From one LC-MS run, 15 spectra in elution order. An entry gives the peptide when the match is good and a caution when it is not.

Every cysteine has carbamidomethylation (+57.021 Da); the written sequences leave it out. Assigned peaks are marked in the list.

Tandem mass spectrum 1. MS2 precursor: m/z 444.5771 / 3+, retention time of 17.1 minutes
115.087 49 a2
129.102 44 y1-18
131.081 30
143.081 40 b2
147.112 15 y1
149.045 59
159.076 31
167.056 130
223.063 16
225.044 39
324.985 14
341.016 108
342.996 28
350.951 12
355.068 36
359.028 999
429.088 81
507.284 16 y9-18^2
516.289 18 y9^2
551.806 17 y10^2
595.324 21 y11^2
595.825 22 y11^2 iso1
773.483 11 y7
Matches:
  AASAEEELKAGKK: 90%
Cleavages seen: 5 of 12
Source protein: Ribosomal RNA small subunit methyltransferase G (gidB, A0ABM5M3D8)
Residues the ladder does not order: E7-K12

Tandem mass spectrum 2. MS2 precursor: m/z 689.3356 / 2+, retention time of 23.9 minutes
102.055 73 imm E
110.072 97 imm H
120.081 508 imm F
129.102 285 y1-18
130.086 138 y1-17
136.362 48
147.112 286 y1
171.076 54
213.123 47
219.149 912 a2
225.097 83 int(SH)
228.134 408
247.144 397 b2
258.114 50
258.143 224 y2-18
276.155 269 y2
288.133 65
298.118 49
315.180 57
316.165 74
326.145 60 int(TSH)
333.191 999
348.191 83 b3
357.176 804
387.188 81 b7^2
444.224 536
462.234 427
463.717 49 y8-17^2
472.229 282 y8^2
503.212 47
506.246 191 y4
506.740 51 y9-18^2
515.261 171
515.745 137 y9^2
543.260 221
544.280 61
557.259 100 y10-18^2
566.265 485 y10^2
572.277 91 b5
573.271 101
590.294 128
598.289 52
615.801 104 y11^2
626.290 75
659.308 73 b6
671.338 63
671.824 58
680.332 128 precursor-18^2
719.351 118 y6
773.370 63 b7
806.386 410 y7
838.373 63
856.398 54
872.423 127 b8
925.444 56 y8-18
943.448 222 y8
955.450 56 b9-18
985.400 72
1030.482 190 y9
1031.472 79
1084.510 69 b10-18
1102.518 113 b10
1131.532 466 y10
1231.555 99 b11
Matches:
  FVTSHSNVTEEK: 99%
Cleavages seen: 10 of 11
Source protein: TepA (BATR1942_06200, A0ABM5LWH2)
Residues the ladder does not order: T9-E10

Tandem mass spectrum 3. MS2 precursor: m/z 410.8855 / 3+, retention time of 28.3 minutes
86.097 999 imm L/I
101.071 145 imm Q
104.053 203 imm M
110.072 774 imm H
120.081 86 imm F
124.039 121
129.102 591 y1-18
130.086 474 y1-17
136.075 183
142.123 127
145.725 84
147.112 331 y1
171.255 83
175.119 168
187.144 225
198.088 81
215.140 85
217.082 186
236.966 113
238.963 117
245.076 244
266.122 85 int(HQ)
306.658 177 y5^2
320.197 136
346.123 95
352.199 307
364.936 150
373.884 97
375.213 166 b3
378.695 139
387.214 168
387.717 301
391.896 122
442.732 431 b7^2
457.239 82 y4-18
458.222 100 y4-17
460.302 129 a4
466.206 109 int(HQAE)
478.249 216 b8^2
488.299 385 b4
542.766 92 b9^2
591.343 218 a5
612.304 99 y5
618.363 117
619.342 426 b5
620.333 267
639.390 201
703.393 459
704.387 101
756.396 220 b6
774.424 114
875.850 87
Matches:
  RFALMHQAEK: 99%
Cleavages seen: 7 of 9
Source protein: Dipeptide ABC transporter (Dipeptide-binding lipoprotein) (BATR1942_04165, A0ABM5LVM4)
Residues the ladder does not order: R1-A3

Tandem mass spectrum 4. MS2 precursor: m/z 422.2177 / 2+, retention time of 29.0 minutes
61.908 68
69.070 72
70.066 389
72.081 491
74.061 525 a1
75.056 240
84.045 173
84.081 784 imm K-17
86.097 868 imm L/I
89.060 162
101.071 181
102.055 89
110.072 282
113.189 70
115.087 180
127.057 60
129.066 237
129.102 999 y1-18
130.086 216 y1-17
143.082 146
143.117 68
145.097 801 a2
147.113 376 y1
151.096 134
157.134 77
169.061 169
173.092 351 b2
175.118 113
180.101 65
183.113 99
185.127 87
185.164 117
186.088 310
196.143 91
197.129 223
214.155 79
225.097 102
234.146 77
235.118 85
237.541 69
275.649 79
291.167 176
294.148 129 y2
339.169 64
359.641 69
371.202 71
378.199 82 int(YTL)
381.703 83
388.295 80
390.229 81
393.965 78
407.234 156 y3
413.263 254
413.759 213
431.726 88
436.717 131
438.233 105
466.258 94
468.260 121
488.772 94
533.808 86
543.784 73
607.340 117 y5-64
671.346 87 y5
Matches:
  TAYTLM[Oxidation]K: 80%
  TATYLM[Oxidation]K: 15%
Another sequence also explains some of the peaks.

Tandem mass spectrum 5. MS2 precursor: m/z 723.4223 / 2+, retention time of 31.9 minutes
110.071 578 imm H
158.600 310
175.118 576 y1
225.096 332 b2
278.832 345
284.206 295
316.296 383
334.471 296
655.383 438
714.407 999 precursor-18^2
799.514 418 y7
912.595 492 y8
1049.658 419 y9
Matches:
  HSTAHLLAQAIKR: 90%
Cleavages seen: 5 of 12
Source protein: Threonine--tRNA ligase (thrS, A0ABM5LZS5)
Residues the ladder does not order: H1-S2, T3-A4, L7-K12

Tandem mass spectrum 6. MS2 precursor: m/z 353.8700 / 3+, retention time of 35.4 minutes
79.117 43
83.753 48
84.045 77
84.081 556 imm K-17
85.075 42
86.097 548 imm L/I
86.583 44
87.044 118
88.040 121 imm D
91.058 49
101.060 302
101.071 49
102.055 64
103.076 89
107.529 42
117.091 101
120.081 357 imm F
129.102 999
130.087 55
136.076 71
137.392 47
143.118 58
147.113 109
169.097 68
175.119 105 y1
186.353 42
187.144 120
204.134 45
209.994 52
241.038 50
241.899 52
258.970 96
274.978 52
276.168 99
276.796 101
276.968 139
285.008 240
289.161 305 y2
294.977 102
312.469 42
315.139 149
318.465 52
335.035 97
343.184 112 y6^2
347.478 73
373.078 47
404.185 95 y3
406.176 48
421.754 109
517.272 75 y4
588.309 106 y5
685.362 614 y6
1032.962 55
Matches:
  VFKPAIDNR: 99%
Cleavages seen: 6 of 8
Source protein: Thymidine kinase (tdk, A0ABM5M272)
Residues the ladder does not order: V1-K3

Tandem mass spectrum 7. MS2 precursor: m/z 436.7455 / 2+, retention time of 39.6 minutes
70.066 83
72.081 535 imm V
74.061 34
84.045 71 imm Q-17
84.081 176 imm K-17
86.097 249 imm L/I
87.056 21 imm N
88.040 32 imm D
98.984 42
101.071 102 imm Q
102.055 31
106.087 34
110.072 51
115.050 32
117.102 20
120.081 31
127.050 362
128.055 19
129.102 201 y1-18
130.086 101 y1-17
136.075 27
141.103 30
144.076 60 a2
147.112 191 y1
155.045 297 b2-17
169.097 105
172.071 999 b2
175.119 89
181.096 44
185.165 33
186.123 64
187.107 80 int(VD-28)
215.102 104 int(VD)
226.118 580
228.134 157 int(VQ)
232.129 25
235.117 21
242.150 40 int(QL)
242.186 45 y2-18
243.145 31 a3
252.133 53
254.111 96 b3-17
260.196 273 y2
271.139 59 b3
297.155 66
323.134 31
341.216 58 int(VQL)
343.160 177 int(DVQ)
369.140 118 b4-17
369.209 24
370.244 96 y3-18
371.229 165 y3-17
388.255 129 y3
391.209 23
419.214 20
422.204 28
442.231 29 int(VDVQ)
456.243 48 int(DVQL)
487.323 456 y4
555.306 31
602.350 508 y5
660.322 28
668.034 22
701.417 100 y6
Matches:
  GNVDVQLK: 99%
Cleavages seen: 6 of 7
Source protein: Organic hydroperoxide resistance reductase B (BATR1942_04270, A0ABM5LV27)
Residues the ladder does not order: G1-N2

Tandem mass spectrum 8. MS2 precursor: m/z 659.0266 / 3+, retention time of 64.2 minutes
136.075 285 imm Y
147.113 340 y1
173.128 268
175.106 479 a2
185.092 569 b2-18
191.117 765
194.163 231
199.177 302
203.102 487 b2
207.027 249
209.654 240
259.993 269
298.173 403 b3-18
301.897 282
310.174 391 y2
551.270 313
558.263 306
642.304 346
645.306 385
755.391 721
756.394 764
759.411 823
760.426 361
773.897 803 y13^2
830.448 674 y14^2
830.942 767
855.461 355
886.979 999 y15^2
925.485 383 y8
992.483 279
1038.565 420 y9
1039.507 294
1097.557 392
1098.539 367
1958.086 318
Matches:
  TTLLSFHHLSTAKDIYK: 90%
Cleavages seen: 7 of 16
Source protein: Response regulator aspartate phosphatase (BATR1942_09930, A0ABN3ZBF2)
Residues the ladder does not order: S5-H8, S10-I15

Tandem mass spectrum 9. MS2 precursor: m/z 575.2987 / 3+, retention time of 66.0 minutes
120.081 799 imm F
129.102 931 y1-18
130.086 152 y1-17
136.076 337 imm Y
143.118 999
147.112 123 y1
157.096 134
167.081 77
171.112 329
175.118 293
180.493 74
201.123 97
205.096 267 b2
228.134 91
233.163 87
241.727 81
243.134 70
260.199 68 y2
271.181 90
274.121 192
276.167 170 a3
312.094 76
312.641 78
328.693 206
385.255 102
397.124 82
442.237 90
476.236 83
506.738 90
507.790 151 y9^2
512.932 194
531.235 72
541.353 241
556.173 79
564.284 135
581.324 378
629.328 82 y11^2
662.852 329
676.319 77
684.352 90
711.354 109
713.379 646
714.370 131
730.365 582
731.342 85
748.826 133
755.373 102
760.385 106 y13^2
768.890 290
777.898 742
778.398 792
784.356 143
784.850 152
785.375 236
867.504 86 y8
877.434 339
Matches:
  FGVYNEFGAHKDVLK: 90%
Cleavages seen: 6 of 14
Source protein: Chaperone protein HtpG (htpG, A0ABN3ZK14)
Residues the ladder does not order: F1-G2, V3-Y4, N5-E6, G8-V13

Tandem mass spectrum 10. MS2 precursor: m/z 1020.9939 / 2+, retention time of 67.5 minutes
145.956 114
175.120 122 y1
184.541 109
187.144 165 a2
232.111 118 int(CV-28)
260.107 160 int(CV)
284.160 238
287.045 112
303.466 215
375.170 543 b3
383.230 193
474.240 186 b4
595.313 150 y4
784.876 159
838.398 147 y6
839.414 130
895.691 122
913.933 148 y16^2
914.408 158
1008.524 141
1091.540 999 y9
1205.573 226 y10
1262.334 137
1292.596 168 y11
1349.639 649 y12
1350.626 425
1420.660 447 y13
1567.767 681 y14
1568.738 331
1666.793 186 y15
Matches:
  TICVFAGSNPGVNEEYKR: 99%
Cleavages seen: 11 of 17
Source protein: Cytokinin riboside 5'-monophosphate phosphoribohydrolase (BATR1942_15220, A0ABM5M1N2)
Residues the ladder does not order: T1-I2, P10-V12, N13-E14, E15-K17

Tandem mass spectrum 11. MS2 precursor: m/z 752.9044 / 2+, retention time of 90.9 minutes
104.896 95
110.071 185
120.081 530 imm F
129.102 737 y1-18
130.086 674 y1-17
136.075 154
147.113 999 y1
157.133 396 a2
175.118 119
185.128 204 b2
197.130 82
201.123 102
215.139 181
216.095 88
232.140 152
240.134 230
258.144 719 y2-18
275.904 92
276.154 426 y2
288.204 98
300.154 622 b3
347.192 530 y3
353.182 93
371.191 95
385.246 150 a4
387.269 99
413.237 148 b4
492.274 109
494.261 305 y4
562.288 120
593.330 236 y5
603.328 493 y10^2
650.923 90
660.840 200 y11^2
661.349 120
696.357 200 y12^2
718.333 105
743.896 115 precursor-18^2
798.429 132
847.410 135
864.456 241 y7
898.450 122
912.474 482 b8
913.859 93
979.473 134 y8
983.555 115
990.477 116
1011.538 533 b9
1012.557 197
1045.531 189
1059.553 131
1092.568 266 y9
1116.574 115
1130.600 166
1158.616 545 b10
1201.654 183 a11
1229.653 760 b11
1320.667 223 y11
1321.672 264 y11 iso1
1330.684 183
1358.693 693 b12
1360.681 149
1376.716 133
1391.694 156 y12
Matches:
  IADLLDRDVFAEK: 99%
Cleavages seen: 11 of 12
Source protein: Adenylosuccinate synthetase (purA, A0ABM5M3I2)
Residues the ladder does not order: R7-D8

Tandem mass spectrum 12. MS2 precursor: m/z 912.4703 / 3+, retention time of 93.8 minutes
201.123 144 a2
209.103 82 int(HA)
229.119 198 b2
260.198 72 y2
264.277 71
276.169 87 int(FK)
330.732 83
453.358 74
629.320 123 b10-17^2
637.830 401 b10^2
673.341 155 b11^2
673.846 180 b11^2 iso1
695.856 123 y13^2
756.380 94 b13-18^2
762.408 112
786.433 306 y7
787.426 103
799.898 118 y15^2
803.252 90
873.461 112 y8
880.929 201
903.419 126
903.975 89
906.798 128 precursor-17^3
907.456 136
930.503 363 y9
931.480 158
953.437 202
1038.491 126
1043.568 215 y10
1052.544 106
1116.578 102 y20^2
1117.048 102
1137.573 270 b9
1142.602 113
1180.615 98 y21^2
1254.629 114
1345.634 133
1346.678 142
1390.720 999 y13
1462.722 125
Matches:
  EVFKEYELVHAPSYLGSPTAEQLK: 90%
Cleavages seen: 11 of 23
Source protein: Phosphotransferase (BATR1942_15470, A0ABN3ZG24)
Residues the ladder does not order: E1-V2, E5-V9, P12-Y14, P18-Q22, L23-K24

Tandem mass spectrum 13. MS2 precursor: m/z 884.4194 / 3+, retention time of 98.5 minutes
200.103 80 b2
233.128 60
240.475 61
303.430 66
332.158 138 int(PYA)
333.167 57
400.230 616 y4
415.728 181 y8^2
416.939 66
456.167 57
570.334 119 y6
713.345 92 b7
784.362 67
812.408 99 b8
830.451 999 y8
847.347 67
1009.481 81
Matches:
  AQDGDILVAGGM[Oxidation]ESM[Oxidation]SNIPYAVPAGR: 60%
  anything else: 40%

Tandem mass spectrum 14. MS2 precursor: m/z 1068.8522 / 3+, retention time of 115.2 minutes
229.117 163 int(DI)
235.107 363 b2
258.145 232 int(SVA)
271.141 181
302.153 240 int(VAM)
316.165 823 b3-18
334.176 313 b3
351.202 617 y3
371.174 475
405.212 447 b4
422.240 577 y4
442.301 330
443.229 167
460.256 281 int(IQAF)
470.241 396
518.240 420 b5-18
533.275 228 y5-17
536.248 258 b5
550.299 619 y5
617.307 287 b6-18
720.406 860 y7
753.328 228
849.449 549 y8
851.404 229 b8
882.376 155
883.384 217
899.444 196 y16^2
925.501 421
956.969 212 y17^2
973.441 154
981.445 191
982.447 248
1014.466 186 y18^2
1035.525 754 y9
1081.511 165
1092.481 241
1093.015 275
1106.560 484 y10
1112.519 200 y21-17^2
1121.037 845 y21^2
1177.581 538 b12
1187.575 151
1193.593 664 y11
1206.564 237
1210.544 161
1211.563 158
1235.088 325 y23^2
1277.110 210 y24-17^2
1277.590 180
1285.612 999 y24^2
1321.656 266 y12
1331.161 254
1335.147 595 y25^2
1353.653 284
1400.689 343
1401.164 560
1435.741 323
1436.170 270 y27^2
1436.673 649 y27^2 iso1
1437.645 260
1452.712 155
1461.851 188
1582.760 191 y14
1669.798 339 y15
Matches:
  FSVAMVTDIGGVDDKSFNQSAWEGIQAFGK: 99%
Cleavages seen: 22 of 29
Source protein: Lipoprotein (BATR1942_13620, A0ABN3ZDF2)
Residues the ladder does not order: F1-S2, G10-V12, F17-N18, G24-I25, F28-K30

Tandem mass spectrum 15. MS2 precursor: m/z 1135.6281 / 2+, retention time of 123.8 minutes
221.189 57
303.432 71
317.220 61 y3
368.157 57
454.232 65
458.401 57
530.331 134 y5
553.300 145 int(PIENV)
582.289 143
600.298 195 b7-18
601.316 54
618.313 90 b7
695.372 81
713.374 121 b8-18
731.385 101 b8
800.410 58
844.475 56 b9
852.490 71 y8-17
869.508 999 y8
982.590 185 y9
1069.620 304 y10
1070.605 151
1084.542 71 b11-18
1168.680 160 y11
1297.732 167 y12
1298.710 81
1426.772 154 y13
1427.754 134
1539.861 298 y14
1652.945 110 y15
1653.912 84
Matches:
  GSSTATLILEEVSIPIENVLGK: 90%
Cleavages seen: 10 of 21
Source protein: Acyl-CoA dehydrogenase (BATR1942_02810, A0ABM5LUK9)
Residues the ladder does not order: G1-L7, P15-E17, N18-V19, L20-K22

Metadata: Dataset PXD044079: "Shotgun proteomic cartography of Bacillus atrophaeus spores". The origin of the sample is Bacillus atrophaeus ATCC 9372. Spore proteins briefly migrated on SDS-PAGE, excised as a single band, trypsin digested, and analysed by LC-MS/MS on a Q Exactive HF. Experimental condition: strain: ATCC 9372; material: spores; extract: SDS-PAGE single band, trypsin digest. Proteolytic enzyme: trypsin. Instrument = Q Exactive HF.